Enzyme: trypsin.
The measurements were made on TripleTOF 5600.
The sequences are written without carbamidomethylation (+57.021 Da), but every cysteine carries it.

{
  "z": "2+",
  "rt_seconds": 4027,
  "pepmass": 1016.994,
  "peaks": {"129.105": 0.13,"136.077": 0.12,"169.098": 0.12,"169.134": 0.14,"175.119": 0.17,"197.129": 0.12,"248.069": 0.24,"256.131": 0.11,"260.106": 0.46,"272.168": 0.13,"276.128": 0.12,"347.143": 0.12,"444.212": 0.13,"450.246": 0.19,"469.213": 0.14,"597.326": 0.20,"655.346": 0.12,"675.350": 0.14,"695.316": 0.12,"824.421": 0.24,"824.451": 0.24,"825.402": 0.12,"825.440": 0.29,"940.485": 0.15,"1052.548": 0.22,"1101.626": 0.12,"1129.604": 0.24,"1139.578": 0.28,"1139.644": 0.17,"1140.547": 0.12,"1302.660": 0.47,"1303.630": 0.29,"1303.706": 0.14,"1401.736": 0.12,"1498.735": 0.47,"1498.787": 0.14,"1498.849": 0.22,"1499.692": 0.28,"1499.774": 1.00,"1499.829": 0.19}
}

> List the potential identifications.
1) VCSSTPVYSLDQVFAGFR - firm

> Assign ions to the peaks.
1302.660 (y11), 260.106 (b2), 1139.578 (y10), 824.451 (y7), 1052.548 (y9), 597.326 (y5), 450.246 (y4), 175.119 (y1), 1498.787 (y13), 444.212 (internal-SLDQ), 1401.736 (y12), 347.143 (b3), 136.077 (Imm-Y)